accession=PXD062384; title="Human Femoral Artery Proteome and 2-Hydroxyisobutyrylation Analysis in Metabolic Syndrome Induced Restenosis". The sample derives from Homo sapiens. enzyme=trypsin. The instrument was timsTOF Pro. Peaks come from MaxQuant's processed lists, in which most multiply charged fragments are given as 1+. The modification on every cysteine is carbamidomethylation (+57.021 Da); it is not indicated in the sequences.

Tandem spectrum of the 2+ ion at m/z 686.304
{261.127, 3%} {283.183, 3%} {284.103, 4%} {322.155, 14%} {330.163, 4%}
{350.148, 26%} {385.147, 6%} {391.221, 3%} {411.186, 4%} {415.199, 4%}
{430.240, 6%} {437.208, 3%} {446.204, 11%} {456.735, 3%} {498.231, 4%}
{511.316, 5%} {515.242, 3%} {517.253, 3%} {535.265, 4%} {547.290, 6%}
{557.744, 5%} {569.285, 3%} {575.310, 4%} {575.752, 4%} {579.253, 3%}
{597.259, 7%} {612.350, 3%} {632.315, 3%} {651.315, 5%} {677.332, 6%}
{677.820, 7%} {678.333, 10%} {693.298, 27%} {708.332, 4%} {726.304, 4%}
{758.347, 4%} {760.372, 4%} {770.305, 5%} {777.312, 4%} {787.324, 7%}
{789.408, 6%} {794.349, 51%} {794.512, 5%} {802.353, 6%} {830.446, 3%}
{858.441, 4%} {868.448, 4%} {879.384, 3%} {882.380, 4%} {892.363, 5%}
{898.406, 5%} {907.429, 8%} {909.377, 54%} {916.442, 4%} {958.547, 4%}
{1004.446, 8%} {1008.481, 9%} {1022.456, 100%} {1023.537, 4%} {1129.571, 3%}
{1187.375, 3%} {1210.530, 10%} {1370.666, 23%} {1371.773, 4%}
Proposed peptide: YWLDTSEACAR (0.90)
Modified residues: only the fixed ones | Theoretical neutral mass: 1370.5925 Da | Matched intensity: 52% | Bond coverage: 4 of 10 | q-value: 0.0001 | Measured neutral mass: 1370.593 Da | Stretches of unproven order: Y1-W2, S6-R11
Explained peaks: 322.155 -> a2 | 330.163 -> LDT internal | 350.148 -> b2 | 415.199 -> WLD internal | 693.298 -> y6 | 777.312 -> y7-NH3 | 794.349 -> y7 | 892.363 -> y8-NH3 | 909.377 -> y8 | 1004.446 -> y9-H2O | 1022.456 -> y9